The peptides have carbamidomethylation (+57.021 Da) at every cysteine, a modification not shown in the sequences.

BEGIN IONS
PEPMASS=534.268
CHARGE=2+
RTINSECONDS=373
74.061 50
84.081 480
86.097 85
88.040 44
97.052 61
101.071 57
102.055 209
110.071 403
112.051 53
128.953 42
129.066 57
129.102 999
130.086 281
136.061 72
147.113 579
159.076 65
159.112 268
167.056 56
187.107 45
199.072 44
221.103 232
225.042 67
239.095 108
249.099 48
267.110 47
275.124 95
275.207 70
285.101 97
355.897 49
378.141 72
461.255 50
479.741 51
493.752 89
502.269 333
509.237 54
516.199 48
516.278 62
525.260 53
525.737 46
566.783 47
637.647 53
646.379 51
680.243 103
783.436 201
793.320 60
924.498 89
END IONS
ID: M[Oxidation]HHEELKK, near certain
Chemical formula: C45H74N14O14S
Monoisotopic mass: 1066.5230 Da
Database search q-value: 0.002
Neutral mass: 1066.521 Da
Order not fixed by the main ion series: M1-H2
Peak annotations: 147.113 y1, 275.207 y2, 646.379 y5, 783.436 y6, 285.101 b2, 680.243 b5, 793.320 b6, 129.102 y1-H2O, 130.086 y1-NH3, 221.103 b2-CH4SO, 502.269 precursor-CH4SO 2+, 525.260 precursor-H2O 2+, 509.237 internal-HEEL, 84.081 K-NH3 immonium, 86.097 L/I immonium, 102.055 E immonium, 110.071 H immonium

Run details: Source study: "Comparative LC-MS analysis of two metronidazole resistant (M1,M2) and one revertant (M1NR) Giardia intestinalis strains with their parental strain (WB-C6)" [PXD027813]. The sample was prepared from Giardia lamblia ATCC 50803. Proteins were cut into peptides with trypsin. Fragmentation was carried out by HCD, with Q Exactive Plus as the instrument.